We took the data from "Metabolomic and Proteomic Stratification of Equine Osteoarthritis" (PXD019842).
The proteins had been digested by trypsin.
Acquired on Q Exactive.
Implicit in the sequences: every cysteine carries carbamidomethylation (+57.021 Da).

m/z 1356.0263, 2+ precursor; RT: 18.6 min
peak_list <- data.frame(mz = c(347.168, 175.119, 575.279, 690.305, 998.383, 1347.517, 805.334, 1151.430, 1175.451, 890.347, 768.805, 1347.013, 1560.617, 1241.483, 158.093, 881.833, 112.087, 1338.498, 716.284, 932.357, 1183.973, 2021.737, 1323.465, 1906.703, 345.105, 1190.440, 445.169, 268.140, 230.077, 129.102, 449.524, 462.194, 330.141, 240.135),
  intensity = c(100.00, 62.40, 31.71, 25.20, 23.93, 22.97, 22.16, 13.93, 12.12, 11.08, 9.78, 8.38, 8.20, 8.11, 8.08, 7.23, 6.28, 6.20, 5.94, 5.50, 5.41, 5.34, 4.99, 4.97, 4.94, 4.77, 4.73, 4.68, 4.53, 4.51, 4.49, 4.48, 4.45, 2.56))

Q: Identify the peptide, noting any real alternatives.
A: NDDQKDTDQDGRGDACDDDIDGDR (near certain, 99%)

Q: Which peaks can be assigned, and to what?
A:
mz,ion
112.087,R-NH3 immonium
158.093,y1-NH3
175.119,y1
230.077,b2
330.141,y3-NH3
345.105,b3
347.168,y3
445.169,y4-NH3
462.194,y4
575.279,y5
690.305,y6
716.284,b6
768.805,y14(2+)
805.334,y7
881.833,y16-NH3(2+)
890.347,y16(2+)
932.357,b8
998.383,y18(2+)
1151.430,y10
1175.451,b10
1183.973,y21(2+)
1241.483,y22(2+)
1323.465,y12
1347.013,precursor-H2O(2+)
1347.517,precursor-NH3(2+)
1560.617,b14
1906.703,b17
2021.737,b18

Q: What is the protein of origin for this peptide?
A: Cartilage oligomeric matrix protein (COMP, F6U3D3), residues 360 to 383.